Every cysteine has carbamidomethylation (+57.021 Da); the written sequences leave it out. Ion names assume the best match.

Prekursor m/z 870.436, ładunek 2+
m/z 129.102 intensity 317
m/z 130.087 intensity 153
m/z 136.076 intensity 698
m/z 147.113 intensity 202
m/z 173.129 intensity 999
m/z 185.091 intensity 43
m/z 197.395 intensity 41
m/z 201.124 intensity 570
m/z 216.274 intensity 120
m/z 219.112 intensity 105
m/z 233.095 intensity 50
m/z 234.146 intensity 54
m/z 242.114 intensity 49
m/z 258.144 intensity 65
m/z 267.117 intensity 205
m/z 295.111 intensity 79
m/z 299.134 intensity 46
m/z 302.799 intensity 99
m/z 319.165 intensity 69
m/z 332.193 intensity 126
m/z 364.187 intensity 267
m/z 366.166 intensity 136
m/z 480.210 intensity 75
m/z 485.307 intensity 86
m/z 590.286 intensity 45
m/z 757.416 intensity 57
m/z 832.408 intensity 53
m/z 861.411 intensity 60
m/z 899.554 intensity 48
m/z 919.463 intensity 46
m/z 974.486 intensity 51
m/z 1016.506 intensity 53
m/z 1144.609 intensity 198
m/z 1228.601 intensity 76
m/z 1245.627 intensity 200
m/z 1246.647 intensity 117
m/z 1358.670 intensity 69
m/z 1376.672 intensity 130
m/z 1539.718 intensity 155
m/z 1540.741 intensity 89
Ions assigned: {"129.102": "y(1)-H2O+", "130.087": "y(1)-NH3+", "136.076": "immonium Y", "147.113": "y(1)+", "173.129": "a(2)+", "201.124": "b(2)+", "233.095": "int MT", "258.144": "y(2)-NH3+", "267.117": "int YM-CO", "295.111": "int YM", "332.193": "y(3)+", "364.187": "b(3)+", "590.286": "y(5)+", "861.411": "y(7)+", "974.486": "y(8)+", "1144.609": "y(10)+", "1228.601": "y(11)-NH3+", "1245.627": "y(11)+", "1358.670": "y(12)-H2O+", "1376.672": "y(12)+", "1539.718": "y(13)+"}
Top hit: TVYMTGLIRDEEGQK - 99%
Modifications: none
Elemental formula: C74H122N20O26S
Intensity explained: 77%
Bonds covered: 9 of 14
Source protein: Valine--tRNA ligase (valS, B4F2M9)
Residues: 551-565
Precursor neutral mass: 1738.857 Da

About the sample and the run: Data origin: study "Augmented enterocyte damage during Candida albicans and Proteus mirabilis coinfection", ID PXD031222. The study covers Candida albicans and Proteus mirabilis HI4320. Sample details: strain: HI4320; medium: KBM cell culture medium; treatment: none (unconditioned medium); time: 5 h. enzyme=trypsin. Measured on Q Exactive HF.